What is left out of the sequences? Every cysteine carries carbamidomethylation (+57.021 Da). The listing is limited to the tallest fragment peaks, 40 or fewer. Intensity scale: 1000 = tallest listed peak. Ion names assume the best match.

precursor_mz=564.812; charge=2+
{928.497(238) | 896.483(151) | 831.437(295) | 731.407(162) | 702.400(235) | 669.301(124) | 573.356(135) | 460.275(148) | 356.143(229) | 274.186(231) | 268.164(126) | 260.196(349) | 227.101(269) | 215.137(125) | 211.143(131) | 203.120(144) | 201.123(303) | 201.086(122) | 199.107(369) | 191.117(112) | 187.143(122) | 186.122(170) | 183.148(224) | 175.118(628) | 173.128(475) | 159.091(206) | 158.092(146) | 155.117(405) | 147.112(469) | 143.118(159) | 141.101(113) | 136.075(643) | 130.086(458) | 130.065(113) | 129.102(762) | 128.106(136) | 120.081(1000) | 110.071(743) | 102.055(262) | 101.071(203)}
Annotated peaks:
m/z 147.112: y1+ +K
m/z 260.196: y2+ +L
m/z 460.275: y4+ +AE
m/z 573.356: y5+ +L
m/z 702.400: y6+ +E
m/z 831.437: y7+ +E
m/z 928.497: y8+ +P
m/z 201.123: b2+ +LS
m/z 129.102: y1-H2O+
m/z 130.086: y1-NH3+
m/z 173.128: a2+
m/z 356.143: internal-PEE
m/z 669.301: internal-PEELAE
m/z 102.055: imm. E
Suggested sequence: LSPEELAELK
Confidence: 99%
Calculated monoisotopic mass: 1127.6074 Da
Bonds covered: 7 of 9
Protein's organism: Homo sapiens
Order not fixed by the main ion series: L1-S2, A7-E8

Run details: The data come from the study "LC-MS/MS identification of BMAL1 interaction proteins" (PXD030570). Species of origin: Homo sapiens. Proteins were digested with trypsin. Instrument used: Q Exactive. Fragmentation used: HCD.